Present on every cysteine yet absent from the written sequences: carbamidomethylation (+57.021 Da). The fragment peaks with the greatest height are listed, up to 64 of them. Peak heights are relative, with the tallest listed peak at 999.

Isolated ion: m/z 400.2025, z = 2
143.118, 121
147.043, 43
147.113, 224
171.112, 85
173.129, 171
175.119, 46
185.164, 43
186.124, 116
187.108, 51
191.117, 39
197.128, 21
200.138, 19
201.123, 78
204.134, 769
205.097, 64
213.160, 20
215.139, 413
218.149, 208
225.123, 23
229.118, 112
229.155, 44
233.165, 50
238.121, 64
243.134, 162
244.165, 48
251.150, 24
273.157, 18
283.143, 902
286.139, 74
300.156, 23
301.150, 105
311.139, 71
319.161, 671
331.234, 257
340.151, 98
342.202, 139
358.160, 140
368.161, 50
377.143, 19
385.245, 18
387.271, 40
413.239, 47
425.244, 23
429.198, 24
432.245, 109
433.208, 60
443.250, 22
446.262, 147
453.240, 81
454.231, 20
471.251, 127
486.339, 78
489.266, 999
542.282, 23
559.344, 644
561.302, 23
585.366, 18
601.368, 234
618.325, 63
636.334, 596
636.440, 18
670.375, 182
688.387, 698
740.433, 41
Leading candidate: YFGIDGK (prob. 0.99)
Modifications: none
Precursor error: -0.9 ppm
Intensity explained: 55%
Cleavages seen: 6 of 6
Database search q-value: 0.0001
Measured neutral mass: 798.390 Da
Peak identities: 147.113 y1, 204.134 y2, 319.161 y3, 432.245 y4, 489.266 y5, 636.334 y6, 311.139 b2, 368.161 b3, 186.124 y2-H2O, 187.108 y2-NH3, 301.150 y3-H2O, 471.251 y5-H2O, 618.325 y6-H2O, 283.143 a2, 143.118 internal-GI-CO, 171.112 internal-GI, 201.123 internal-ID-CO, 205.097 internal-FG, 229.118 internal-ID, 286.139 internal-GID, 433.208 internal-FGID

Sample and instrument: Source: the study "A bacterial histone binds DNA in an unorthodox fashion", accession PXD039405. Sample details: organism: Bdellovibrio bacteriovorus; material: cells; extract: whole cell extract; method: Q Exactive, HCD, 120 min gradient. Digestion enzyme: trypsin. Frag. method: HCD.